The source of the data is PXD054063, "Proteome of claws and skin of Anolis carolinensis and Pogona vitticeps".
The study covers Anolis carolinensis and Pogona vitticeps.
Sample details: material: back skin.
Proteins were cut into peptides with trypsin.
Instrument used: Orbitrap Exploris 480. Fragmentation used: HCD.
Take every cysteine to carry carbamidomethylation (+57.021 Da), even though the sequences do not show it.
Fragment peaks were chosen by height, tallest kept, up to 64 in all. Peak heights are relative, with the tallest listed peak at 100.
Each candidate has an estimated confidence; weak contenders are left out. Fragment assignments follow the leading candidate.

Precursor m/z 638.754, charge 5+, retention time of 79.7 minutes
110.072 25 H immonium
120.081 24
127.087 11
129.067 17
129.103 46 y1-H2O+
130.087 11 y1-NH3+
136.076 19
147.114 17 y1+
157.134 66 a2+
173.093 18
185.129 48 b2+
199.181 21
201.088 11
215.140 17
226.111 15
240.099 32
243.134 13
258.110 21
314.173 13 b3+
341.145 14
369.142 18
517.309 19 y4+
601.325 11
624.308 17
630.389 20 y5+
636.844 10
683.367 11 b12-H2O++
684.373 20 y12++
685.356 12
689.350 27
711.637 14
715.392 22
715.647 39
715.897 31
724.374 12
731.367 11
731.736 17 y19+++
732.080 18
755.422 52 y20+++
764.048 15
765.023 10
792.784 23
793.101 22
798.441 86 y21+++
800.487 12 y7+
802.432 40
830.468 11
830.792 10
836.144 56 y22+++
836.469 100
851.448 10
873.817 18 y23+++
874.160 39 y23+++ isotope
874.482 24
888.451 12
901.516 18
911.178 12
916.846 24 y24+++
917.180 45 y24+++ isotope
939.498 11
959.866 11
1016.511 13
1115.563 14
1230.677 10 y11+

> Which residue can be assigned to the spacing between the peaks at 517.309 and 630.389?
The distance between the peaks is 113.080, which fits the residue mass of leucine or isoleucine (L/I), 113.084.

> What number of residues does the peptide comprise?
28 residues.

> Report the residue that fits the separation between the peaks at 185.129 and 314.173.
A residue mass of 129.043, that of glutamate (E), matches the observed gap of 129.044.

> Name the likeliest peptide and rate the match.
LAEQELLEATERVNLLHSQNTGLINQKK (confidence 99%)

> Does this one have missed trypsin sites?
2, after R12 and K27.

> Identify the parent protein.
Myosin heavy chain 7B (myh7b, G1KH46, Anolis carolinensis), residues 1711 to 1738 (shared; other genes: 1).

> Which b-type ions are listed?
b2 and b3.